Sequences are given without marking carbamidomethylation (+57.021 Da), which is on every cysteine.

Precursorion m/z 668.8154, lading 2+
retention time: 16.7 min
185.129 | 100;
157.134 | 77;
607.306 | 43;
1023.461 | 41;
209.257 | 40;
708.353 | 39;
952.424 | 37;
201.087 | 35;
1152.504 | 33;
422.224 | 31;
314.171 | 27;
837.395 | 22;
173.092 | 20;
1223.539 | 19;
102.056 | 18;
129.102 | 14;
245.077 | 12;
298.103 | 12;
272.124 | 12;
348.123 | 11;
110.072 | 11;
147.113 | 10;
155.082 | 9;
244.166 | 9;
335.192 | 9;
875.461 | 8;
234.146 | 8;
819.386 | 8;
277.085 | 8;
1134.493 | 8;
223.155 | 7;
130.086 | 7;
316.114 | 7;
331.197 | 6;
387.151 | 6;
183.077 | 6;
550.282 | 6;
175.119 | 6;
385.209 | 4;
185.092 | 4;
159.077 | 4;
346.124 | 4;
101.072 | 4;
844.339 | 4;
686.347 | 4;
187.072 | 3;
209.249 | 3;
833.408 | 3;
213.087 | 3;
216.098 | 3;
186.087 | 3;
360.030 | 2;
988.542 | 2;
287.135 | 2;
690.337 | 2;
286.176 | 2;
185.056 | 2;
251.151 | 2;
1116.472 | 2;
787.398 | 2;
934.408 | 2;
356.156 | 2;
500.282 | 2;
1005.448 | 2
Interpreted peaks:
101.072: imm. Q
102.056: imm. E
129.102: y1-H2O+
130.086: y1-NH3+
147.113: y1+
157.134: a2+
159.077: internal-TG
173.092: internal-AE-CO
183.077: internal-AE-H2O
185.129: b2+
186.087: internal-GQ
187.072: internal-AD
201.087: internal-AE
216.098: internal-QS
234.146: y2+
245.077: internal-DE
272.124: internal-AEA
286.176: a3+
287.135: internal-TGQ
298.103: internal-EAD-H2O
314.171: b3+
316.114: internal-EAD
335.192: y3+
346.124: internal-DET
385.209: b4+
387.151: internal-AEAD
422.224: y4+
550.282: y5+
607.306: y6+
690.337: y7-H2O+
708.353: y7+
819.386: y8-H2O+
837.395: y8+
934.408: y9-H2O+
952.424: y9+
1005.448: y10-H2O+
1023.461: y10+
1134.493: y11-H2O+
1152.504: y11+
1223.539: y12+
Likeliest peptide: IAEADETGQSTSK
Confidence: confident, 99%
Modified residues: none; Elemental formula: C53H89N15O25; Precursor error: +0.6 ppm; Matched intensity: 82%; Bond coverage: 12 of 12; Precursor neutral mass: 1335.616 Da; Residues the ladder does not order: none

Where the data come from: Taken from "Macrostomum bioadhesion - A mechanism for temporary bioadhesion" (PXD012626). The sample was obtained from Macrostomum lignano. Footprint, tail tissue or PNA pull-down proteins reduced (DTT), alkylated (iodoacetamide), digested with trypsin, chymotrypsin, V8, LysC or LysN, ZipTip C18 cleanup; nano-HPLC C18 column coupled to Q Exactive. Conditions of this sample: strain: DV1; material: tail tissue; extract: deglycosylated. The peptides come from proteins digested with trypsin. Mass spectrometer Q Exactive, fragmentation HCD.